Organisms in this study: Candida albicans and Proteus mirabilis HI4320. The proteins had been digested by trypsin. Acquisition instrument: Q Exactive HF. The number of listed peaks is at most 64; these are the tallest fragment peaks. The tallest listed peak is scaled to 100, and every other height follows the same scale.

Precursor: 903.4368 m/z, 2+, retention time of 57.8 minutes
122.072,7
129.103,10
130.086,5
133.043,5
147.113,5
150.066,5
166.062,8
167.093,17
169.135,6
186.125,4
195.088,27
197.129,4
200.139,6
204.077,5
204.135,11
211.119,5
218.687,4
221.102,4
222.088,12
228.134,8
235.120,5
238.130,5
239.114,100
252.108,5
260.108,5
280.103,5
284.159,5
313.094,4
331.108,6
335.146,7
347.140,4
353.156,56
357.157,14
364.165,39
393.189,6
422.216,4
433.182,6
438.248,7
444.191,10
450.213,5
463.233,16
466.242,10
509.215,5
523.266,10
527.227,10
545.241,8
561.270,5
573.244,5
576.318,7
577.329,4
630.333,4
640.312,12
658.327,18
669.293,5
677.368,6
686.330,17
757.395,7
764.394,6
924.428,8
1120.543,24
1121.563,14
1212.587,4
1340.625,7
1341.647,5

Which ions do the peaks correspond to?
129.10 -> y1-H2O, 130.09 -> y1-NH3, 133.04 -> C(cam) immonium, 147.11 -> y1, 169.14 -> internal-PV-CO, 186.13 -> y2-H2O, 197.13 -> internal-PV, 200.14 -> internal-NI-CO, 204.14 -> y2, 211.12 -> a2, 221.10 -> b2-H2O, 228.13 -> internal-NI, 239.11 -> b2, 252.11 -> internal-HN, 260.11 -> internal-VC[+57.0215], 335.15 -> b3-H2O, 347.14 -> y3-NH3, 353.16 -> b3, 357.16 -> internal-PVC[+57.0215], 364.17 -> y3, 422.22 -> internal-HNIG, 438.25 -> a4, 444.19 -> internal-PVC[+57.0215]S, 463.23 -> y4, 466.24 -> b4, 523.27 -> b5, 545.24 -> internal-PVC[+57.0215]ST, 576.32 -> y5, 658.33 -> internal-PVC[+57.0215]STL, 669.29 -> b6-NH3, 677.37 -> y6, 686.33 -> b6, 764.39 -> y7, 924.43 -> y8, 1120.54 -> y10, 1340.63 -> y12

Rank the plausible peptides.
1. THNIGYPVC[+57.0215]STLVC[+57.0215]GK (prob. 99%)

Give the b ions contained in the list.
b2, b3, b4, b5 and b6.

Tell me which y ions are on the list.
y1, y2, y3, y4, y5, y6, y7, y8, y10 and y12.